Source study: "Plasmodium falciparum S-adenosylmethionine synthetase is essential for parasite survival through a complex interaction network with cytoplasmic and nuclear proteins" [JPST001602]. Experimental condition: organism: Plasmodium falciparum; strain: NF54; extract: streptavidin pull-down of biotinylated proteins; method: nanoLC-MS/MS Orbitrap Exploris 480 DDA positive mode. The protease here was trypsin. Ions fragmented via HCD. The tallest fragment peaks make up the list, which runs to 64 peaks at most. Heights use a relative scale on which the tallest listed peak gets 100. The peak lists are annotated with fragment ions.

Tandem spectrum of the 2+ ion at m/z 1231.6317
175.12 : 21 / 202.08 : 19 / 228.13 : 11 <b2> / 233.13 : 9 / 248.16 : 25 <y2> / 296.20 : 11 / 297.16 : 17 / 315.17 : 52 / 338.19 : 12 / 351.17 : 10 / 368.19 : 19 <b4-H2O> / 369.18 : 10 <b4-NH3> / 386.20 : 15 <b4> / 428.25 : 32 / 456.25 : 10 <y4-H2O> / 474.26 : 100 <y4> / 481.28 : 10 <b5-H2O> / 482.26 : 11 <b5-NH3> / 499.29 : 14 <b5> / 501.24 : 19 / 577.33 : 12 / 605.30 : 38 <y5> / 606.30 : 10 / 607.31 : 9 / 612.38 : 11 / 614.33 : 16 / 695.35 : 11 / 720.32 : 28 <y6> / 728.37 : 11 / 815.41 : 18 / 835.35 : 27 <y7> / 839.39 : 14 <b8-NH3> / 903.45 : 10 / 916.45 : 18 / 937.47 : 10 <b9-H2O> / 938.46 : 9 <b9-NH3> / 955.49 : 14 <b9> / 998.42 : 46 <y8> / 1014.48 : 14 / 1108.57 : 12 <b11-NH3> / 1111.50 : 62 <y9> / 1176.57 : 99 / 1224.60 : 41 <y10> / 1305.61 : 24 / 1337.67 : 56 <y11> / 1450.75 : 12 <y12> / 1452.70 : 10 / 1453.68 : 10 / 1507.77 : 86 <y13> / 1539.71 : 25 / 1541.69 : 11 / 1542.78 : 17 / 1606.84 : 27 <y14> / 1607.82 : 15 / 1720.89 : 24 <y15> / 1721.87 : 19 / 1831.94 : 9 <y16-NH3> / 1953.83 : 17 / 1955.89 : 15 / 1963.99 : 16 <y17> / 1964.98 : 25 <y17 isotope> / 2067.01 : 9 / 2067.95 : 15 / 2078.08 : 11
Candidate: LNGTLDQNVGILILYDDMPETK 0.99
Modified residues: none; Elemental formula: C108H176N26O37S; Calculated monoisotopic mass: 2461.2410 Da; Error: +3.2 ppm; Precursor neutral mass: 2461.249 Da; Residues whose order the peaks leave open: L1-N2, G3-T4, D6-Q7, P19-E20, T21-K22